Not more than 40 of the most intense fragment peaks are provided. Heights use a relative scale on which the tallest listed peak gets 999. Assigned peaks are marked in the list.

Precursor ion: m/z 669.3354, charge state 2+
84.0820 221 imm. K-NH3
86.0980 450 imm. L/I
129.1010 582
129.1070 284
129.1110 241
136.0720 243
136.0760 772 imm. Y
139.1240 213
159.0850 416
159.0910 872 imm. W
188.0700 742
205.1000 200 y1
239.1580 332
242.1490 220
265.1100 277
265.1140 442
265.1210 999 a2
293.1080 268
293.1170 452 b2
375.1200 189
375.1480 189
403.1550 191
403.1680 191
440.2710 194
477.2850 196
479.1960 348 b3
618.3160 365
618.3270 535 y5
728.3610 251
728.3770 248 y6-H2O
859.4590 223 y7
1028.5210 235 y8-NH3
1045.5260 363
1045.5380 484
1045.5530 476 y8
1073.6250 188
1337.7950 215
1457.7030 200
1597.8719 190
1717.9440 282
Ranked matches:
1. YEWLQKGLDW, probability 0.90
Formula: C65H88N14O17 | Share of listed intensity explained: 43% | Organism: Homo sapiens | Precursor neutral mass: 1336.656 Da

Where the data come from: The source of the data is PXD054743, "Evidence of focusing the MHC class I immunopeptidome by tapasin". The sample originates from Homo sapiens. The study asks whether the peptide-editing chaperone tapasin focuses the MHC class I peptide repertoire toward high-affinity ligands. MHC class I peptides were eluted from 721.220 cells engineered to express tapasin and one of three closely related allomorphs: HLA-B*44:02 (tapasin dependent), HLA-B*44:05 (tapasin independent) or HLA-B*44:05 W147A (tapasin dependent). The peptides of each line were fractionated into pools and analysed by mass spectrometry. Sample details: strain: LCL 721.220; material: B-lymphoblast cell line; genotype: HLA-B*44:02 with tapasin; extract: MHC class I immunoaffinity purified peptides, acid eluted; fraction: 5. The workflow contained no protease digestion step. MS used: TripleTOF 5600.